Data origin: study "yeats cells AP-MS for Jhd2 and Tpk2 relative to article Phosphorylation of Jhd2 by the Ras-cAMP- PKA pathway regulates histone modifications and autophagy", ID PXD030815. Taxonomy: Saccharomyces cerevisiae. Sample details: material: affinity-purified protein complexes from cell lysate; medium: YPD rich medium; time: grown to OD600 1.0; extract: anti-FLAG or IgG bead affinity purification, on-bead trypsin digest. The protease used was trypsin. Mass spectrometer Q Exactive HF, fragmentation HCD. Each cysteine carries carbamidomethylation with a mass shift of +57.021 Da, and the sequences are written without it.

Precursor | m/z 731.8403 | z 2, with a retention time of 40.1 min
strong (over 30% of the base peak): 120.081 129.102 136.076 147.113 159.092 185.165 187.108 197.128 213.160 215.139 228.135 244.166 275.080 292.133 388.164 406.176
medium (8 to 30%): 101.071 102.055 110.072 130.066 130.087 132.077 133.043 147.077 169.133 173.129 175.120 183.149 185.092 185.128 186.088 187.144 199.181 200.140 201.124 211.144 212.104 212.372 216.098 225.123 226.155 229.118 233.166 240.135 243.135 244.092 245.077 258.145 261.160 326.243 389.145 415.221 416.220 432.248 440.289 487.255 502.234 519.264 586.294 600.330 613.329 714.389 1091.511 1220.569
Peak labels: 147.113 y1 | 586.294 y4 | 714.389 y5 | 1091.511 y8 | 1220.569 y9 | 243.135 b2 | 129.102 y1-18 | 130.087 y1-17 | 258.145 y2-18 | 225.123 b2-18 | 102.055 a1 | 215.139 a2 | 120.081 immonium F | 136.076 immonium Y
First choice: ELEDFDKYFEK (prob. 99%)
Mods: none
Calculated mass: 1461.6664 Da
Mass error: -0.2 ppm
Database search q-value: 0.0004
Protein's organism: Saccharomyces cerevisiae
Measured neutral mass: 1461.666 Da
Residues the ladder does not order: E1-L2, D4-D6, Y8-E10